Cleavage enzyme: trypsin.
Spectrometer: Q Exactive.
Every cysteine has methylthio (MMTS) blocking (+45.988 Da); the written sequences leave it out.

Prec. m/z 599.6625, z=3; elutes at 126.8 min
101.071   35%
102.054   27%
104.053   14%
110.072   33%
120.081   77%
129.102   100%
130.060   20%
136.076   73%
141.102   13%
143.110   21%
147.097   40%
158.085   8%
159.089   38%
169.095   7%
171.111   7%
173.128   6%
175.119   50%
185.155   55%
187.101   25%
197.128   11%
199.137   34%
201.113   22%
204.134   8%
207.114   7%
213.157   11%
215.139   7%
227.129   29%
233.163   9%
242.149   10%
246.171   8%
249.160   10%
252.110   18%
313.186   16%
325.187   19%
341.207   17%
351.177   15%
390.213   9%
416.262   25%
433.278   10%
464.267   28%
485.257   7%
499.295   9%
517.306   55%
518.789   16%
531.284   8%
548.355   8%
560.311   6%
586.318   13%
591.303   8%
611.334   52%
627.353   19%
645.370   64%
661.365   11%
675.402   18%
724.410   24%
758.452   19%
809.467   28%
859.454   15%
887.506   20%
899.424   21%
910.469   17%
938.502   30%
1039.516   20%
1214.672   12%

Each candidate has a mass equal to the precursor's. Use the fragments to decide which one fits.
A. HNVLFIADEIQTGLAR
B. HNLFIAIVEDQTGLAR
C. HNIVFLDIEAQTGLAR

HNVLFIADEIQTGLAR, labeled A. Matched b and y ions by option: 13 for A, 6 for B and 8 for C.

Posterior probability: 99%
What each peak is:
mz,ion
101.07,immonium Q
102.05,immonium E
110.07,immonium H
120.08,immonium F
175.12,y1
242.15,int GLA
252.11,b2
351.18,b3
416.26,y4
464.27,b4
499.30,y5-H2O
517.31,y5
611.33,b5
627.35,y6-H2O
645.37,y6
724.41,b6
758.45,y7
887.51,y8
910.47,b8
1039.52,b9